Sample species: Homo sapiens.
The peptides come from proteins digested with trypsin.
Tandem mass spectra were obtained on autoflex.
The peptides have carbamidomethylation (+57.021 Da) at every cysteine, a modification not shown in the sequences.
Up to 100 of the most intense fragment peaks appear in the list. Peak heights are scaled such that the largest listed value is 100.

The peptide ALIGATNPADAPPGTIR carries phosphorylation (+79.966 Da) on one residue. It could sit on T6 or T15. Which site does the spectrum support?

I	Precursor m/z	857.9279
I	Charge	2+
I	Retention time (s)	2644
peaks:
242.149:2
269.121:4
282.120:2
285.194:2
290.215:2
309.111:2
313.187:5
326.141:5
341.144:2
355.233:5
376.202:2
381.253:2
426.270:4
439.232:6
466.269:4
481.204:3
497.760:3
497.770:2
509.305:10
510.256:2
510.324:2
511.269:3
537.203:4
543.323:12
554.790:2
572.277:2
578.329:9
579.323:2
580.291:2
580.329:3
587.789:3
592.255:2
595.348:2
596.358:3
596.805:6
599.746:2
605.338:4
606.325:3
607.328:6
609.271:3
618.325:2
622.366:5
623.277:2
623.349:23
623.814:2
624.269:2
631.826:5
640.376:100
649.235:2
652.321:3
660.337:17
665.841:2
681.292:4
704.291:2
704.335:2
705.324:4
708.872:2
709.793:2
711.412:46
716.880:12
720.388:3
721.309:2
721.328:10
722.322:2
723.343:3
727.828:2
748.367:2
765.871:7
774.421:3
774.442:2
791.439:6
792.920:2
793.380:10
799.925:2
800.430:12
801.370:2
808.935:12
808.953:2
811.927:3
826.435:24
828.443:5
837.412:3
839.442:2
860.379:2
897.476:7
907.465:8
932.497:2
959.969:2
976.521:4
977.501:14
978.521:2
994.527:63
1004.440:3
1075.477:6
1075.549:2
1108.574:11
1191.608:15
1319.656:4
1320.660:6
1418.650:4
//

So it is T6: ALIGAT[Phospho]NPADAPPGTIR. With the modification on T6 there is a fit to y6+ at 640.376, y7+ at 711.412 and y10+ at 994.527; with it on T15 there is not.

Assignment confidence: 99%
Interpreted peaks:
internal-IGA 242.149
b4+ 355.233
b5+ 426.270
y10++ 497.770
b6-H3PO4+ 509.305
y5+ 543.323
y11++ 554.790
y6-H2O+ 622.366
b7-H3PO4+ 623.349
y13-H3PO4++ 631.826
y6+ 640.376
y14-H3PO4++ 660.337
b7-NH3+ 704.291
y7+ 711.412
y15-H3PO4++ 716.880
b7+ 721.328
y15++ 765.871
b9-H3PO4+ 791.439
prec-H3PO4++ 808.935
y8+ 826.435
y9+ 897.476
y10-H2O+ 976.521
b11-H3PO4+ 977.501
y10+ 994.527
b10+ 1004.440
b11+ 1075.477
y11+ 1108.574
y12-H3PO4+ 1191.608
y14-H3PO4+ 1319.656